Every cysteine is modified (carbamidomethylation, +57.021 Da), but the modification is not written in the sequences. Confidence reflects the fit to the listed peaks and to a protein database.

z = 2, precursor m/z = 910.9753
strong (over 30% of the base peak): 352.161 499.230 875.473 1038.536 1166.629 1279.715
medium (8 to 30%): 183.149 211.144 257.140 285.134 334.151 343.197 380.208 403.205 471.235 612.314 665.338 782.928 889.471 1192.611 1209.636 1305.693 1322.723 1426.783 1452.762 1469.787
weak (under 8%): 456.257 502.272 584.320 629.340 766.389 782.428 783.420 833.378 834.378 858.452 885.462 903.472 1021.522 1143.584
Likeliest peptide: DVHFLK[Carbamyl]YPIYVGGNR
Posterior probability: 90%
Close rivals: none close
Modified residues: carbamylation on K6
Elemental formula: C85H125N23O22
Bonds covered: 8 of 14
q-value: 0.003
Observed mass: 1819.936 Da
Residues the ladder does not order: D1-H3, P8-I9, G12-R15
Peak annotations: {"352.161": "b3", "875.473": "y8", "1038.536": "y9", "499.230": "b4", "334.151": "b3-H2O", "612.314": "b5", "285.134": "internal HF", "1305.693": "y11-NH3", "1192.611": "y10-NH3", "1452.762": "y12-NH3", "1209.636": "y10", "471.235": "a4", "1322.723": "y11", "257.140": "internal HF-CO", "1469.787": "y12", "403.205": "y4", "665.338": "y6", "211.144": "internal PI", "183.149": "internal PI-CO", "783.420": "b6", "584.320": "a5", "858.452": "y8-NH3", "766.389": "b6-NH3", "502.272": "y5"}

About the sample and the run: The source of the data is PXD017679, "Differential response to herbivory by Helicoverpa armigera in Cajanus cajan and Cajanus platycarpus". Origin (species): Cajanus cajan. Sample details: material: leaf. The sample was digested using trypsin. Spectra from Q Exactive HF.